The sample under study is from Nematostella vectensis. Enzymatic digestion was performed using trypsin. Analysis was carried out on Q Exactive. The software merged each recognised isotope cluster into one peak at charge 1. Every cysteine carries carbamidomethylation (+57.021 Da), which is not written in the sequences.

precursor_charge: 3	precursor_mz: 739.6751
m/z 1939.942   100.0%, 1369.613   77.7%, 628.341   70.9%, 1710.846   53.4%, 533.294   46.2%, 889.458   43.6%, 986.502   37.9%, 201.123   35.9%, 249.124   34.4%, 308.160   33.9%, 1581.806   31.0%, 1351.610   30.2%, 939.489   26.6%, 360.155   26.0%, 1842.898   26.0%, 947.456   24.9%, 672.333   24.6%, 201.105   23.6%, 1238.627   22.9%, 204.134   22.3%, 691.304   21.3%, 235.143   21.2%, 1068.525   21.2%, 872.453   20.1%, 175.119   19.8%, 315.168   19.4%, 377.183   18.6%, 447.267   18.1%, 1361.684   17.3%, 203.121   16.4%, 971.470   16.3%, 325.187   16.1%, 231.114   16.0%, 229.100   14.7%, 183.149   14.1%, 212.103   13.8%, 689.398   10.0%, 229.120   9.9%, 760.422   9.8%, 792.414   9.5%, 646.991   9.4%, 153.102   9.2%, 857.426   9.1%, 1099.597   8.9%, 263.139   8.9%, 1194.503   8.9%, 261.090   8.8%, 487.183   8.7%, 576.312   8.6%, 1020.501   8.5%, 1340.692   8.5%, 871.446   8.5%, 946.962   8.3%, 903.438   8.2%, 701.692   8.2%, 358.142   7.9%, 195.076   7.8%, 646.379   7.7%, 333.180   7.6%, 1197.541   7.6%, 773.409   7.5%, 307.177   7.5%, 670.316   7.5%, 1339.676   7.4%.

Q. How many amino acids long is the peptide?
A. The peptide is 19 residues long.

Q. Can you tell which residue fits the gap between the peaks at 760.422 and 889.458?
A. Between the peaks lies a gap of 129.036, matching glutamate (E), for which the residue mass is 129.043.

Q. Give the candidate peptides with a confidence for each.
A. VYNAENPFDFMENISLEGK (confidence 99%)

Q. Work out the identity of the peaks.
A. 204.134 (y2), 235.143 (a2), 263.139 (b2), 315.168 (y3-H2O), 333.180 (y3), 360.155 (b3-NH3), 377.183 (b3), 533.294 (y5), 646.379 (y6), 691.304 (b6), 760.422 (y7), 871.446 (y8-H2O), 889.458 (y8), 1020.501 (y9), 1197.541 (b10)

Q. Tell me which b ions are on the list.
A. b2, b3, b6 and b10.